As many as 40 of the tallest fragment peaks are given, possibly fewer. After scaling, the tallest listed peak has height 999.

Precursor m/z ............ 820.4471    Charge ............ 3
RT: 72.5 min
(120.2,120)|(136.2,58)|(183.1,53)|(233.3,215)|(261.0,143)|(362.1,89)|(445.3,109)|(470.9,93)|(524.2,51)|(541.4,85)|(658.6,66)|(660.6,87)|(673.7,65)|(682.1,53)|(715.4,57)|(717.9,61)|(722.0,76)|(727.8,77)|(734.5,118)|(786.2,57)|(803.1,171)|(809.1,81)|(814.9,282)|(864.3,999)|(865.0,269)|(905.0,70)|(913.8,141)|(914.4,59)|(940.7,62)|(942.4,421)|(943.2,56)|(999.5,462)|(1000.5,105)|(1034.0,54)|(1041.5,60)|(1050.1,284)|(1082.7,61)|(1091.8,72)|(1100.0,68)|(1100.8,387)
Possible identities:
- LFTTNGVSGDVTVIDVATQRPIR (0.90)
Modified residues: none
Error: +0.6 ppm
Bond coverage: 9 of 22
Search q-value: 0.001
Annotated peaks: 120.2 (imm(F)), 233.3 (a2), 261.0 (b2), 362.1 (b3), 445.3 (b4-H2O), 470.9 (y8^2), 541.4 (y4), 715.4 (b7-H2O), 734.5 (y13^2), 864.3 (y16^2), 913.8 (y17^2), 940.7 (y8), 942.4 (y18^2), 999.5 (y19^2), 1100.0 (y21^2)

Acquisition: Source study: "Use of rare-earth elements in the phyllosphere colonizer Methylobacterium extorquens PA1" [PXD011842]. The material is from Methylorubrum extorquens PA1. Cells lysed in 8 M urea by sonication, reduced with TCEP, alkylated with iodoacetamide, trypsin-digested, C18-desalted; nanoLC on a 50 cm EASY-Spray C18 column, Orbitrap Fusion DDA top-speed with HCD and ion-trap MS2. The peptides come from proteins digested with trypsin. The fragmentation method was HCD, and the measurements were made on Orbitrap Fusion. Expect fragment mass errors of up to 0.5 m/z.